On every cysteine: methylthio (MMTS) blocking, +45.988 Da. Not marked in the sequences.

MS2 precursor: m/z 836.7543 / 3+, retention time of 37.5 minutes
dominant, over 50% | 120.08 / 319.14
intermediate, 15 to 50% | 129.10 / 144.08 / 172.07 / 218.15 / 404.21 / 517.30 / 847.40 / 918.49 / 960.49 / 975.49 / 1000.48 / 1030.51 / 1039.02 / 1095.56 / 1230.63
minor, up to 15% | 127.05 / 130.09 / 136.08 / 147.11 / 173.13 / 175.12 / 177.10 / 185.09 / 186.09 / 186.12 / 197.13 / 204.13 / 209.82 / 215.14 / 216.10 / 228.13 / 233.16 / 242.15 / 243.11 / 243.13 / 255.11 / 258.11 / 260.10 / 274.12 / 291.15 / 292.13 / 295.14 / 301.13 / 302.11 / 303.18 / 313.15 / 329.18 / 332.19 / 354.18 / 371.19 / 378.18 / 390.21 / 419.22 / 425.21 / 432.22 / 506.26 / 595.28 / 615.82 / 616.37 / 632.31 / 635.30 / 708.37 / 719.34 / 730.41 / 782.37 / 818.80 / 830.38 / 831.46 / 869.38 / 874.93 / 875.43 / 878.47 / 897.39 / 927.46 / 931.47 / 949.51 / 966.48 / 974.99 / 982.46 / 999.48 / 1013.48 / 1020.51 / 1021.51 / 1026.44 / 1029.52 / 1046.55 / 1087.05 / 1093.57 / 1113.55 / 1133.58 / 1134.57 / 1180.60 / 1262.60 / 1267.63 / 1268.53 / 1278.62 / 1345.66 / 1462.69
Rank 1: unidentified

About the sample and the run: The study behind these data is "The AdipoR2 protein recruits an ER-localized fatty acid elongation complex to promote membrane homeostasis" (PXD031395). Species in the dataset: Caenorhabditis elegans and Homo sapiens. Recorded for this sample: strain: HEK293; material: cells; extract: anti-HA immunoprecipitate; method: Q Exactive HF, HCD. enzyme=trypsin. Fragmentation technique: HCD.